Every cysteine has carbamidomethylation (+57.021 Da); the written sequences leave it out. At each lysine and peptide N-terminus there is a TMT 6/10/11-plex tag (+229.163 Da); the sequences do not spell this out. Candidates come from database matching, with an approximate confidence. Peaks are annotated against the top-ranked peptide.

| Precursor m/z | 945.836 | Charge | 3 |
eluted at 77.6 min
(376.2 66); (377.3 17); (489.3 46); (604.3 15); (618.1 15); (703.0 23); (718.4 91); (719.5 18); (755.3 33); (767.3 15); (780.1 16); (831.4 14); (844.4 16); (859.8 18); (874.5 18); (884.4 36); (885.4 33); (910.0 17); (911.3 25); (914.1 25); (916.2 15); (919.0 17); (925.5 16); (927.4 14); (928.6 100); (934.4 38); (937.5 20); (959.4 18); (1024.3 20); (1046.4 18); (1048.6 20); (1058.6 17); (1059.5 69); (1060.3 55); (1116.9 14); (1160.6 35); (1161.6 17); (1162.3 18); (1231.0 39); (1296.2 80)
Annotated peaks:
376.2,y1
377.3,y1 isotope
489.3,y2
604.3,y3
703.0,b10^2
718.4,y4
719.5,y4 isotope
755.3,b5
767.3,b11^2
831.4,y5
884.4,b6
1058.6,y7
1059.5,b16^2
1116.9,b17^2
1160.6,b8
1161.6,b8 isotope
1231.0,b19^2
Likeliest peptide: ALDLLEYIDEEEDININDLK
Confidence: 0.90
Bond coverage: 11 of 19 | Protein's organism: Homo sapiens | Order not fixed by the main ion series: A1-L5, Y7-I8, D9-E10, E12-D13, I14-N15

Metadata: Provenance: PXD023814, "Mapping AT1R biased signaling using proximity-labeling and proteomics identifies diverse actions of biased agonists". The origin of the sample is Homo sapiens. Protease: trypsin. Fragmentation type: CID. Fragments were measured at unit resolution, so match them within 0.5 m/z.